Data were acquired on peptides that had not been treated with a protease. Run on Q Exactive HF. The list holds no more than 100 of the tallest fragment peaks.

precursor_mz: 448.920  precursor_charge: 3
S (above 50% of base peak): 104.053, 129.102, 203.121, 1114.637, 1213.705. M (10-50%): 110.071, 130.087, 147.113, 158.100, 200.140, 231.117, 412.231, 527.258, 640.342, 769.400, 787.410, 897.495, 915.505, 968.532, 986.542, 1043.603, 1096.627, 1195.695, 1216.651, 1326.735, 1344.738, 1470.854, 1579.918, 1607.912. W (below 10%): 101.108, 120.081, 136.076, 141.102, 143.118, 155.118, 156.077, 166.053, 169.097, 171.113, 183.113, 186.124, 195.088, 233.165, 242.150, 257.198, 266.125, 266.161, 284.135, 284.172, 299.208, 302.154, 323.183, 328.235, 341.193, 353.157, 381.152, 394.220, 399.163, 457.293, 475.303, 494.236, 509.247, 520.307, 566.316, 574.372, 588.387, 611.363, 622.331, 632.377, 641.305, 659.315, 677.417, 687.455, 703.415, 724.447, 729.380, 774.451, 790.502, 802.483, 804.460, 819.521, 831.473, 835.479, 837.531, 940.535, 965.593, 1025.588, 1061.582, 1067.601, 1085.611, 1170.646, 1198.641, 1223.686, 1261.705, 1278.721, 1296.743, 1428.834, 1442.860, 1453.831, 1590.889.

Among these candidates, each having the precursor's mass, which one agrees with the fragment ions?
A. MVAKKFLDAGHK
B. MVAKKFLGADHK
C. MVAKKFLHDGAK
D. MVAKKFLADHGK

Answer: A (MVAKKFLDAGHK).

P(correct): 0.99
Interpreted peaks:
m/z 101.11: immonium K
m/z 104.05: immonium M
m/z 110.07: immonium H
m/z 120.08: immonium F
m/z 129.10: y1-18
m/z 130.09: y1-17
m/z 143.12: internal-VA-28
m/z 147.11: y1
m/z 171.11: internal-VA
m/z 195.09: internal-GH
m/z 200.14: internal-AK
m/z 203.12: a2
m/z 231.12: b2
m/z 257.20: internal-KK
m/z 266.13: internal-AGH
m/z 266.16: y2-18
m/z 284.17: y2
m/z 299.21: internal-VAK
m/z 302.15: b3
m/z 323.18: y3-18
m/z 328.24: internal-AKK
m/z 341.19: y3
m/z 381.15: internal-DAGH
m/z 394.22: y4-18
m/z 412.23: y4
m/z 475.30: internal-AKKF
m/z 509.25: y5-18
m/z 527.26: y5
m/z 622.33: y6-18
m/z 640.34: y6
m/z 769.40: y7-18
m/z 787.41: y7
m/z 897.50: y8-18
m/z 915.51: y8
m/z 986.54: b9-18
m/z 1025.59: y9-18
m/z 1043.60: y9
m/z 1061.58: b10
m/z 1096.63: y10-18
m/z 1114.64: y10
m/z 1170.65: a11
m/z 1195.70: y11-18
m/z 1198.64: b11
m/z 1213.71: y11
m/z 1344.74: parent